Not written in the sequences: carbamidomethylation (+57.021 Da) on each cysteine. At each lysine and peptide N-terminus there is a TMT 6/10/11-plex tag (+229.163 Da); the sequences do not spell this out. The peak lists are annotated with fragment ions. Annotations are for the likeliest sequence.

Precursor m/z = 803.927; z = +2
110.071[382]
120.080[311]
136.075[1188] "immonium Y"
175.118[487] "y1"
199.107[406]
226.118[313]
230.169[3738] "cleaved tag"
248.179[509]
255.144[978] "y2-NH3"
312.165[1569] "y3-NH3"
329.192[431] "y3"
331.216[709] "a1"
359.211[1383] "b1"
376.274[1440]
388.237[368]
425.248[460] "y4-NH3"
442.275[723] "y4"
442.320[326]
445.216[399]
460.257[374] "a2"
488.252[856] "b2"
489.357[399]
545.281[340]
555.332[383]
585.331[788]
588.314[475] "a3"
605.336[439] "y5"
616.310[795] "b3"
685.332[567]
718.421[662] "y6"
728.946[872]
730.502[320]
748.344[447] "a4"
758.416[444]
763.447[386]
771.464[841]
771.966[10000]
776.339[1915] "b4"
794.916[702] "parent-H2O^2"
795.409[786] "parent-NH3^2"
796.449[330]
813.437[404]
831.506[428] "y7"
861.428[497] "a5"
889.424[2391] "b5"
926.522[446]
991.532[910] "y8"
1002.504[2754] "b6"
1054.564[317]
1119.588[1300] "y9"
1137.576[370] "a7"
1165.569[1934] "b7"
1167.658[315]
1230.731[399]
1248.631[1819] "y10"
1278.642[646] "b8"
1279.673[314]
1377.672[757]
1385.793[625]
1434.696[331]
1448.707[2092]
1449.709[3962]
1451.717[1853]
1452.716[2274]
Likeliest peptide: EEQCILYLGPR (prob. 99%)
PTMs: only the fixed ones
Molecular formula: C68[13C]4H116N17[15N]O21S
Calculated mass: 1605.8388 Da
Intensity explained: 48%
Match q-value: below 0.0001
Residues the ladder does not order: G9-P10

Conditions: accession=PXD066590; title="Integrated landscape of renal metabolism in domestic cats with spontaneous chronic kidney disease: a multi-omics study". The sample material stems from Felis catus. Cleaved with trypsin. Instrument for these spectra: Orbitrap Fusion Lumos.